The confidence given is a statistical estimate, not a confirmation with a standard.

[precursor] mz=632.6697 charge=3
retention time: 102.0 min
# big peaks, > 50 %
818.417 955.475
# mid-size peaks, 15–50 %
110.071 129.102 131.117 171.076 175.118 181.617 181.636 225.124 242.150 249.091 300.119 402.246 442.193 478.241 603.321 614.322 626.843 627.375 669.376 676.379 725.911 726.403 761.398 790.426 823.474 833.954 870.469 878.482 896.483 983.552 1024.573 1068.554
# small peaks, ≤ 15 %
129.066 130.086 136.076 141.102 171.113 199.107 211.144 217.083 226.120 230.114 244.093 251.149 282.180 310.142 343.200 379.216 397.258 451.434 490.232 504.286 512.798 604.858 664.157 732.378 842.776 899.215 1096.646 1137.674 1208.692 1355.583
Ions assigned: y1 (175.118); y3 (402.246); y5 (614.322); y6 (761.398); y7 (818.417); y8 (955.475); y8++ (478.241); y9 (1068.554); y11++ (626.843); y12++ (676.379); y13++ (725.911); y14++ (790.426); y15++ (833.954); b2 (129.066); b3 (230.114); internal-VA (171.113); internal-SE (217.083); internal-LH (251.149); imm(H) (110.071)
Interpretation: AGTSEVVALLHGFPDNIR
P(correct): 0.99
Formula: C84H134N24O26
Precursor error: -1.5 ppm
Intensity explained: 46%
Precursor neutral mass: 1894.987 Da
Another precursor seems to contribute: LQTM(+15.99)EQQVHLQDELNEALKEEIQHLK/5 at m/z 632.92, with b2 (242.150); b3 (343.200); y3 (397.258); b4 (490.232); y7 (896.483); y8 (1024.573); y10 (1208.692)

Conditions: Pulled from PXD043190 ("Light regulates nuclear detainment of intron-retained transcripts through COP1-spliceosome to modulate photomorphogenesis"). The sample was sourced from Arabidopsis thaliana. Sample details: genotype: DCS3 overexpression (HA tag); treatment: immunoprecipitation bait DCS3 (HA tag). Protein cleavage by trypsin. Data were collected with HCD fragmentation on Orbitrap Fusion.